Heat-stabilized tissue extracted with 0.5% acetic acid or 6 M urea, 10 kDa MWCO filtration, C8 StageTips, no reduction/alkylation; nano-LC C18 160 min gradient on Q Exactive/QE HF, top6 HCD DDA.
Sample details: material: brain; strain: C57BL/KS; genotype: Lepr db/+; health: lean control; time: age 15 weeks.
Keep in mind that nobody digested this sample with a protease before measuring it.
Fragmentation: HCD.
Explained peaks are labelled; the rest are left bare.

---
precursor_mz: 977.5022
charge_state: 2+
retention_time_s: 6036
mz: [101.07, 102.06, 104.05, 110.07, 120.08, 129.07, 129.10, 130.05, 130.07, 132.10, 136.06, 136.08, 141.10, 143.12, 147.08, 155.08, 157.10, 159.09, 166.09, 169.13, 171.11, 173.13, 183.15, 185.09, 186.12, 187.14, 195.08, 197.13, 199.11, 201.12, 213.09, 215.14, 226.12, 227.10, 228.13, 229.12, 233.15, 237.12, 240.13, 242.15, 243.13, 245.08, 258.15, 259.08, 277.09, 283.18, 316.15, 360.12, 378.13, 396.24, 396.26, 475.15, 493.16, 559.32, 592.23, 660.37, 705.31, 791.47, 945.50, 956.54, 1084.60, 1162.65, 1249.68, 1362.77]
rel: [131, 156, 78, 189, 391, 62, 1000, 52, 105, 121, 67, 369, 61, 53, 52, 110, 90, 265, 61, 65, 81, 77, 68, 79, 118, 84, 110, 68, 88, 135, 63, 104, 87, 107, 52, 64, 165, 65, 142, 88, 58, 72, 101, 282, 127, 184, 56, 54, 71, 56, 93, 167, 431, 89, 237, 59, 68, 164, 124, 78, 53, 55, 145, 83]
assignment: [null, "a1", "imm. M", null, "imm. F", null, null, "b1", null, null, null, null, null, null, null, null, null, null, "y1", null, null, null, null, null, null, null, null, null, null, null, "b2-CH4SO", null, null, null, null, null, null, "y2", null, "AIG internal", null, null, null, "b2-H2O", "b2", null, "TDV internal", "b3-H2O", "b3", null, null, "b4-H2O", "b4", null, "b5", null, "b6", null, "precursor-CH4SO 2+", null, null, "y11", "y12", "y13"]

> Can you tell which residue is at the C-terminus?
Phenylalanine (F)

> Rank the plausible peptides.
[Acetyl]-SM[Oxidation]TDVLSAEDIKKAIGAF
Match probability: 0.99
Runners-up: n/a

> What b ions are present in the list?
b1, b2, b3, b4, b5 and b6.

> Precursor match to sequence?
The calculated m/z equals 977.4955; accordingly, the error equals +6.8 ppm.

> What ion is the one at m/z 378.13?
Assignment for m/z 378.13: b3, i.e. the first 3 residues (SMT), charge 1+.

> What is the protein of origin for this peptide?
Parvalbumin alpha (Pvalb, P32848), residues 2 to 19.